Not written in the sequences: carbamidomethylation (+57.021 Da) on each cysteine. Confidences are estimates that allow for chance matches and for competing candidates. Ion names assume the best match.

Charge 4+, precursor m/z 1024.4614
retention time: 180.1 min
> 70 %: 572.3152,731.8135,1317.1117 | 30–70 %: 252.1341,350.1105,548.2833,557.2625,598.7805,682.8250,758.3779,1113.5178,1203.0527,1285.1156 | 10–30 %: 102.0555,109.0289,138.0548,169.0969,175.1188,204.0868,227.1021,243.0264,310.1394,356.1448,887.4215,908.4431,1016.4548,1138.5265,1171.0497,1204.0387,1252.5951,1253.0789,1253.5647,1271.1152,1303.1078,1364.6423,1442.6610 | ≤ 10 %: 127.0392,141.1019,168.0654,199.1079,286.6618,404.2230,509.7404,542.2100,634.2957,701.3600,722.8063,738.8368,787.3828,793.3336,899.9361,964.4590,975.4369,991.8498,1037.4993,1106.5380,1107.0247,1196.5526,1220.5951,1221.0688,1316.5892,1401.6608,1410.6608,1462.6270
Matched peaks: 102.0555 = imm. E | 141.1019 = internal PA-CO | 169.0969 = internal PA | 175.1188 = y1 | 199.1079 = internal EP-CO | 227.1021 = internal EP | 286.6618 = y5^2 | 350.1105 = internal PAT[Phospho] | 356.1448 = internal PEE | 404.2230 = y3 | 509.7404 = b8^2 | 542.2100 = internal PEEGE | 548.2833 = b4 | 557.2625 = y10^2 | 572.3152 = y5 | 598.7805 = y11-H3PO4^2 | 634.2957 = y12-H3PO4^2 | 682.8250 = y13-H3PO4^2 | 701.3600 = y6 | 722.8063 = y13-H2O^2 | 731.8135 = y13^2 | 758.3779 = y7 | 887.4215 = y8 | 899.9361 = b15^2 | 1016.4548 = y9 | 1037.4993 = b17^2 | 1113.5178 = y10 | 1138.5265 = b19^2 | 1196.5526 = y11-H3PO4 | 1203.0527 = b20^2 | 1252.5951 = b21^2 | 1317.1117 = b22^2 | 1364.6423 = y13-H3PO4 | 1442.6610 = b25-H3PO4^2 | 1462.6270 = y13
Proposed sequence: RYVEPPEM[Oxidation]IGPMRPEQFSDEVEPAT[Phospho]PEEGEPATQR, 0.90; alternatively RYVEPPEMIGPM[Oxidation]RPEQFSDEVEPAT[Phospho]PEEGEPATQR, 0.10
The site of the modification is ambiguous.
Mods: oxidation on M8 and phosphorylation on T25
Precursor mass error: +2.2 ppm
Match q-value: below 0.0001

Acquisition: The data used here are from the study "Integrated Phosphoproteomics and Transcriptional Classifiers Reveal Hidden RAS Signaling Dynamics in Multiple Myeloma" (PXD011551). The sample was taken from Homo sapiens. The sample: health: multiple myeloma; strain: AMO-1; extract: phosphopeptide enrichment (Fe3+-IMAC). The protease used was trypsin. Instrument and fragmentation method: Q Exactive Plus, HCD.